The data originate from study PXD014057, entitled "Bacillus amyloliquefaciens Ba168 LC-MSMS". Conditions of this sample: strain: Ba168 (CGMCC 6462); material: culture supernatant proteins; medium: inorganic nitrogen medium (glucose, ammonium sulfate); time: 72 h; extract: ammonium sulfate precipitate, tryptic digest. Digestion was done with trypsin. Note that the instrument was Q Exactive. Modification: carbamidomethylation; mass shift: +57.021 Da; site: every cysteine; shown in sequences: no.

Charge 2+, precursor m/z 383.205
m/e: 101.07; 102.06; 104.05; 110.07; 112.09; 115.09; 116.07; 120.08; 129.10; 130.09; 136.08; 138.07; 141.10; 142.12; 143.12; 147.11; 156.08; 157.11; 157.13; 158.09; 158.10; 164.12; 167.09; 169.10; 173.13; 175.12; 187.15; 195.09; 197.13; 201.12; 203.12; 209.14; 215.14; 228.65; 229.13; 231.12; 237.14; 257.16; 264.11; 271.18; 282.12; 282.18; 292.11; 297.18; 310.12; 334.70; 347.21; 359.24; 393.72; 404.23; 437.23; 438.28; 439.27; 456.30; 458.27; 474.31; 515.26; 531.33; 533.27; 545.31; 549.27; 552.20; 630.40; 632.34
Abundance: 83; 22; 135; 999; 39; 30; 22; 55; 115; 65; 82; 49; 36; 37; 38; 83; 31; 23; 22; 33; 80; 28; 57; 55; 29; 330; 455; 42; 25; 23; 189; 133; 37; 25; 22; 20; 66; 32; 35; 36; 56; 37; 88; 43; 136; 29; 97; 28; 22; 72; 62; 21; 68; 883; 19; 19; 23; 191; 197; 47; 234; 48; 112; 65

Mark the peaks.
  175.12 y1
  359.24 y3
  456.30 y4
  228.65 y4++
  297.18 y5++
  310.12 b3
  157.11 y1-H2O
  158.09 y1-NH3
  271.18 y2-NH3
  438.28 y4-H2O
  439.27 y4-NH3
  292.11 b3-H2O
  282.12 a3
  141.10 internal PA-CO
  167.09 internal GH-CO
  169.10 internal PA
  195.09 internal GH
  282.18 internal PAL
  110.07 imm H
  112.09 imm R-NH3

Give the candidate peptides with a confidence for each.
DGHPALR (good)
Another precursor seems to contribute: MVEGTAR (2+), giving b2 231.12, y3 347.21, y4 404.23, y5 533.27, y6 632.34